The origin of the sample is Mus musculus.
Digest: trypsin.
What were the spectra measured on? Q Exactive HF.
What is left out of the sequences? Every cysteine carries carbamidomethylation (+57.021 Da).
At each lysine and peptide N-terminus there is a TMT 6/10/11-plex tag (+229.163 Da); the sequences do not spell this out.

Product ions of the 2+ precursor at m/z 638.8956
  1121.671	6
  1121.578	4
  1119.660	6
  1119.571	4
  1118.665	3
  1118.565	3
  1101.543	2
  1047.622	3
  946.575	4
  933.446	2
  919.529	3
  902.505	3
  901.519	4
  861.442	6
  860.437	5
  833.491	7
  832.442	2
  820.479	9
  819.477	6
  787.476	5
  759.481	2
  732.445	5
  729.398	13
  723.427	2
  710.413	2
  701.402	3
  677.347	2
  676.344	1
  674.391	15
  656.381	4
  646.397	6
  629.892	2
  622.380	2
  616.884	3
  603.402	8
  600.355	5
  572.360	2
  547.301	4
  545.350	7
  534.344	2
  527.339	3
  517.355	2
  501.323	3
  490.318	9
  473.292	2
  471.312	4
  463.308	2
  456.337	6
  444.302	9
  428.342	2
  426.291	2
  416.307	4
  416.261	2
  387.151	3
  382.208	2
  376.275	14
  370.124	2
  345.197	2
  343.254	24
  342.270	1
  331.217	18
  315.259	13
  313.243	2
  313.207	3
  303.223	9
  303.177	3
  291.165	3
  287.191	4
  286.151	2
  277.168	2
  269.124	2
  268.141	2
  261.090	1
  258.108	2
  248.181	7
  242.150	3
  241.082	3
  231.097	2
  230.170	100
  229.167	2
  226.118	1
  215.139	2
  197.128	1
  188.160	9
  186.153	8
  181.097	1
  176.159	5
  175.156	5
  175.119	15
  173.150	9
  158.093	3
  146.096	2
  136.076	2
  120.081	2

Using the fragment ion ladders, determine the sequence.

The precursor sits at m/z 638.8956 with charge 2+, so the neutral mass is 1275.777 Da.

y ladder (C-terminus first), start = water + proton (19.018):
y1 376.275: +357.257 = K(+229.16)
y2 490.318: +114.043 = N
y3 603.402: +113.084 = L/I
y4 732.445: +129.043 = E
y5 833.491: +101.046 = T
y6 946.575: +113.084 = L/I
Difference between MH+ and the last y ion: 330.21 = T with the terminal +229.16

Here is the b series, read from the N-terminus and starting from a proton (1.007):
b1 331.217: +330.210 = T with the terminal +229.16
b2 444.302: +113.085 = L/I
b3 545.350: +101.048 = T
b4 674.391: +129.041 = E
b5 787.476: +113.085 = L/I
b6 901.519: +114.043 = N
What remains between the final b ion and the whole peptide (MH+, less water)? 357.25 = K(+229.16)

The matched peptide is TLTELNK, calculated mass 1275.780 Da. The ladders do not distinguish L from I.

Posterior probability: 99%
Peak identities: intact tag = 230.170 | a1 = 303.223 | b1 = 331.217 | y1 = 376.275 | a2 = 416.307 | b2-H2O = 426.291 | b2 = 444.302 | y2-NH3 = 473.292 | y2 = 490.318 | a3 = 517.355 | b3-H2O = 527.339 | b3 = 545.350 | y3 = 603.402 | precursor-H2O++ = 629.892 | a4 = 646.397 | b4-H2O = 656.381 | b4 = 674.391 | y4 = 732.445 | a5 = 759.481 | b5 = 787.476 | y5 = 833.491 | b6 = 901.519 | y6 = 946.575
Probable second peptide in the scan: LQEEMLQR/2 at m/z 638.35, with y1 = 175.119 | y2 = 303.177 | y3 = 416.261 | b2 = 471.312 | y4 = 547.301 | b3 = 600.355 | y5 = 676.344 | b4 = 729.398 | b5 = 860.437 | y7 = 933.446